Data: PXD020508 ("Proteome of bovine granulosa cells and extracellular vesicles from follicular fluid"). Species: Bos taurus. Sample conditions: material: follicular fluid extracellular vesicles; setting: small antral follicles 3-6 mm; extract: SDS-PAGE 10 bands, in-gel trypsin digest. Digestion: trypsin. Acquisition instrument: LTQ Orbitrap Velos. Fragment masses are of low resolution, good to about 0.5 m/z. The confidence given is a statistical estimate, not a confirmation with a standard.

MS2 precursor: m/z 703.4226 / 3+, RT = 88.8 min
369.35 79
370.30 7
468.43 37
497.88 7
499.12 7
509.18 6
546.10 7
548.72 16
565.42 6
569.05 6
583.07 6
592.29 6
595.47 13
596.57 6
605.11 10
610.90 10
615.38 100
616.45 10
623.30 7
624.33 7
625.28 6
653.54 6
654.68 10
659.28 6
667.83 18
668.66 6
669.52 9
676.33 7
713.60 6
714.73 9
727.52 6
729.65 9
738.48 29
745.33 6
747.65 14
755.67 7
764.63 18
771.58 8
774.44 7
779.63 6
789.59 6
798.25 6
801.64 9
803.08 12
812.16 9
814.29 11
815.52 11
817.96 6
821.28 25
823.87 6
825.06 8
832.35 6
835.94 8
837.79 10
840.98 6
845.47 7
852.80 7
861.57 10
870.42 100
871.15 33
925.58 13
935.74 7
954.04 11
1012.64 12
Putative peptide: VIATKAEVLSPVVSVFVPPR [0.99]
Chemical formula: C99H166N24O26 | Precursor mass error: +2.6 ppm | Bonds covered: 7 of 19 | Source protein: Ig mu chain C region (G5E513) | Taxon: Bos taurus | Observed mass: 2107.246 Da | Stretches of unproven order: V1-L9, P11-V12, S14-V15, P18-R20
Assigned peaks: y3 +PPR (369.35) | y4 +V (468.43) | y5 +F (615.38) | y7 +SV (801.64) | y10(2+) +PVV (548.72) | b9 (925.58) | b10 +S (1012.64) | b12(2+) +PV (605.11) | b13(2+) +V (654.68) | b15(2+) +SV (747.65) | b16(2+) +F (821.28) | b17(2+) +V (870.42) | b15-18(2+) (738.48) | b16-18(2+) (812.16) | b17-18(2+) (861.57) | y3 13C (370.30) | y5 13C (616.45)